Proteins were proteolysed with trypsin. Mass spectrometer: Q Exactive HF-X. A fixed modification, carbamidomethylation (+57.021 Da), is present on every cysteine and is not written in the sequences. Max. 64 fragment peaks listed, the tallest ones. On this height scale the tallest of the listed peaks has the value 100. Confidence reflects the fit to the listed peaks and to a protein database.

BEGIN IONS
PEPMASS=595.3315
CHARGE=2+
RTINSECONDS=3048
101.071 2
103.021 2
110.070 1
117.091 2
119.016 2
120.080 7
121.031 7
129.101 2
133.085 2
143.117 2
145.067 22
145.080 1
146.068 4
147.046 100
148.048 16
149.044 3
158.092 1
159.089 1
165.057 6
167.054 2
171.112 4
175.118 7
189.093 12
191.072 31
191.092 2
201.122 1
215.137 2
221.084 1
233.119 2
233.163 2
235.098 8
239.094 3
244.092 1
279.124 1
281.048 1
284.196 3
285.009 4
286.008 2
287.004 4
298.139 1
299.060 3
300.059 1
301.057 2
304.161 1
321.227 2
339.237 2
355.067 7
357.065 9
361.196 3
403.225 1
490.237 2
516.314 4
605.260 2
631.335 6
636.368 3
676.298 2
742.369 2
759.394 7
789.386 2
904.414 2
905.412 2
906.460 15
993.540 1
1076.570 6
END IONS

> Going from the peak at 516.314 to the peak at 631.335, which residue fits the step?
The observed gap, 115.021, agrees with the residue mass of aspartate (D), 115.027.

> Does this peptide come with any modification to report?
None to report.

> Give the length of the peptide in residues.
10 residues.

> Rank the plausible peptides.
1. IGIFQDLVER: 0.99

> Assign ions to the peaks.
101.071 [Imm-Q]; 120.080 [Imm-F]; 143.117 [a2+]; 158.092 [y1-NH3+]; 171.112 [b2+]; 175.118 [y1+]; 284.196 [b3+]; 304.161 [y2+]; 403.225 [y3+]; 516.314 [y4+]; 631.335 [y5+]; 742.369 [y6-NH3+]; 759.394 [y6+]; 906.460 [y7+]; 1076.570 [y9+]

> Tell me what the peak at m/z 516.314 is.
Ion y4+ is the peak at m/z 516.314: the last 4 residues (LVER), charge 1+.